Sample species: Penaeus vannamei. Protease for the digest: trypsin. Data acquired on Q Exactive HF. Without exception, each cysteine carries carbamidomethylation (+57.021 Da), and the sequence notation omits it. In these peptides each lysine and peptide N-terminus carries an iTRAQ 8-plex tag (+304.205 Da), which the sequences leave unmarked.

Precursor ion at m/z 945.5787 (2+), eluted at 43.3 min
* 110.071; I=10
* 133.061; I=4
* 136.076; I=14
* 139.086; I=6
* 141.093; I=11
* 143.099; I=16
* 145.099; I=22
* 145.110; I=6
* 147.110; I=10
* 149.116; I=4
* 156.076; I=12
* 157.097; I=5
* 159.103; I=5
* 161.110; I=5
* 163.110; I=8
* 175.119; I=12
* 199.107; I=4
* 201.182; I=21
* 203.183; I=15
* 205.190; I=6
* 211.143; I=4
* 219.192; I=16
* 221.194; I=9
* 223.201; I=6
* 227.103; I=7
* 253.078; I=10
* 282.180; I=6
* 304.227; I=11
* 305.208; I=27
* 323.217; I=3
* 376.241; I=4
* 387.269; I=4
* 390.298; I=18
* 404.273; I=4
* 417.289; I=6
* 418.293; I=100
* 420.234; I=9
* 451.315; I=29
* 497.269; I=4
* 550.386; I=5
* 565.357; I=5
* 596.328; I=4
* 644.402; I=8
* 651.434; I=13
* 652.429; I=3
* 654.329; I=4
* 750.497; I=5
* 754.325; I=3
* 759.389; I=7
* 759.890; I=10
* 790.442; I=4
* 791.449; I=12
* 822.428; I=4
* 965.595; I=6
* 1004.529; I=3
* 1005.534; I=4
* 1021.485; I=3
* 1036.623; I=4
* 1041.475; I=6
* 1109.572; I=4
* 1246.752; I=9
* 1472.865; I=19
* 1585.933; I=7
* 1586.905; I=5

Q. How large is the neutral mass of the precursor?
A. Subtract 1.00728 from the m/z and multiply the result by 2: 1889.143 Da.

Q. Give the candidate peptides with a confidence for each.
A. LPEPLASQVTVK
Confidence: very high, 99%
Alternatives: -

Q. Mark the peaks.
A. [(282.180, "internal PLA"), (390.298, "a1"), (418.293, "b1"), (451.315, "y1"), (497.269, "internal PLASQ"), (550.386, "y2"), (644.402, "b3"), (651.434, "y3"), (750.497, "y4"), (965.595, "y6"), (1036.623, "y7"), (1246.752, "y9"), (1472.865, "y11")]

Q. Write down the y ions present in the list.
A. y1, y2, y3, y4, y6, y7, y9 and y11.